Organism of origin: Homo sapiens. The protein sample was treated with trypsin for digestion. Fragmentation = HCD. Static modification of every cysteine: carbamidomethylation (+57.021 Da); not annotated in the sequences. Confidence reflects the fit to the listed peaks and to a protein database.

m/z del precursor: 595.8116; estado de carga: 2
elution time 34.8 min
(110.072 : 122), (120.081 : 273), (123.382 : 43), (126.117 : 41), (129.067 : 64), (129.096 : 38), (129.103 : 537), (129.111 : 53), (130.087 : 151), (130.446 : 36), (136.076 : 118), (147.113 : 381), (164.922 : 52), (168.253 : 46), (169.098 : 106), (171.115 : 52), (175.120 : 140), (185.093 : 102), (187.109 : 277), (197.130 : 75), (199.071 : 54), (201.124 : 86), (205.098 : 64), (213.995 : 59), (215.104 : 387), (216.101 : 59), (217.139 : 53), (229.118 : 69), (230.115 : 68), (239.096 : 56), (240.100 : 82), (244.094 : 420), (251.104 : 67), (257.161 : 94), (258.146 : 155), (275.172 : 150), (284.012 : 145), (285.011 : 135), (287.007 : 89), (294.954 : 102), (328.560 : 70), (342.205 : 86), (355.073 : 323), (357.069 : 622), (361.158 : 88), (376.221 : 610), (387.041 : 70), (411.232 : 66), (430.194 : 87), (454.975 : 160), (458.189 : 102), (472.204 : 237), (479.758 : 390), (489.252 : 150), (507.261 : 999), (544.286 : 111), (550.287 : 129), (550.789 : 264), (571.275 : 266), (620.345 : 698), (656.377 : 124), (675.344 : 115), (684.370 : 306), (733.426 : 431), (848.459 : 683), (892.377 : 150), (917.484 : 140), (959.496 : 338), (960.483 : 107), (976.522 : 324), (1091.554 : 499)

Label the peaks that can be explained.
147.113 y1 +K, 275.172 y2 +Q, 376.221 y3 +T, 507.261 y4 +M, 620.345 y5 +I, 733.426 y6 +L, 848.459 y7 +D, 976.522 y8 +Q, 1091.554 y9 +D, 215.104 b2 +VD, 458.189 b4 +QD, 571.275 b5 +L, 684.370 b6 +I, 129.103 y1-H2O, 130.087 y1-NH3, 257.161 y2-H2O, 258.146 y2-NH3, 489.252 y4-H2O, 959.496 y8-NH3, 479.758 y8-H2O^2, 187.109 a2, 430.194 a4, 201.124 internal DL-CO, 216.101 internal DQ-CO, 229.118 internal DL, 230.115 internal TQ, 244.094 internal DQ, 342.205 internal DLI, 361.158 internal MTQ, 472.204 internal DQDL

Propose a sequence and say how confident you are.
1. VDQDLIMTQK - 99%

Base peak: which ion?
The peak at m/z 507.261 is assigned to y4, which represents the last 4 residues (MTQK), charge 1+.

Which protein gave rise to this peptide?
Fatty-acid amide hydrolase 2 (FAAH2, Q6GMR7), residues 322 to 331.

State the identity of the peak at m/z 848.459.
m/z 848.459 corresponds to y7, i.e. the last 7 residues (DLIMTQK), charge 1+.

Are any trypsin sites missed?
Missed cleavages: none.